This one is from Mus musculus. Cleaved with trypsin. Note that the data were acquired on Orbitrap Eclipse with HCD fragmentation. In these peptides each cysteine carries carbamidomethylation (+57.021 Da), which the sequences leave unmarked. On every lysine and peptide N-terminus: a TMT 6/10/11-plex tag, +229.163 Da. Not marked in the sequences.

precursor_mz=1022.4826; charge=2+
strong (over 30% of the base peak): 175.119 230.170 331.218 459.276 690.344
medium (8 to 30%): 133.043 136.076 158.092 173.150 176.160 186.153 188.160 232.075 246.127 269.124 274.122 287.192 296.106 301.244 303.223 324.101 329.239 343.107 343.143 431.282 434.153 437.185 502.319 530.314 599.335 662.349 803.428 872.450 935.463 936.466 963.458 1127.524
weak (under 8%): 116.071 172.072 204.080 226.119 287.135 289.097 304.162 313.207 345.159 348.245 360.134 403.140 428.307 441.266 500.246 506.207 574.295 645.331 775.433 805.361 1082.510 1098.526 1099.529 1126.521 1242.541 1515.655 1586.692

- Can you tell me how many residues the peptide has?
  Residues: 15.

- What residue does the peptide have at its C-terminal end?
  It is arginine (R).

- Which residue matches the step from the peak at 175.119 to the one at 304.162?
  The observed gap, 129.043, agrees with the residue mass of glutamate (E), 129.043.

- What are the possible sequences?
  TQACLCYICAGNVER
How sure: 0.99

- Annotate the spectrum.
  133.043: C(cam) immonium, 136.076: Y immonium, 158.092: y1-NH3, 175.119: y1, 230.170: intact tag, 287.135: y2-NH3, 289.097: CAG internal, 303.223: a1, 304.162: y2, 331.218: b1, 345.159: ACL internal, 360.134: QAC internal, 403.140: CAGN internal, 431.282: a2, 434.153: CLC internal, 437.185: LCY internal, 441.266: b2-H2O, 459.276: b2, 500.246: y4-NH3, 502.319: a3, 530.314: b3, 574.295: y5, 645.331: y6, 662.349: a4, 690.344: b4, 775.433: a5, 803.428: b5, 805.361: y7, 935.463: a6, 936.466: a6 isotope, 963.458: b6, 1098.526: a7, 1099.529: a7 isotope, 1126.521: b7, 1127.524: b7 isotope

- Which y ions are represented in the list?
  y1, y2, y5, y6 and y7.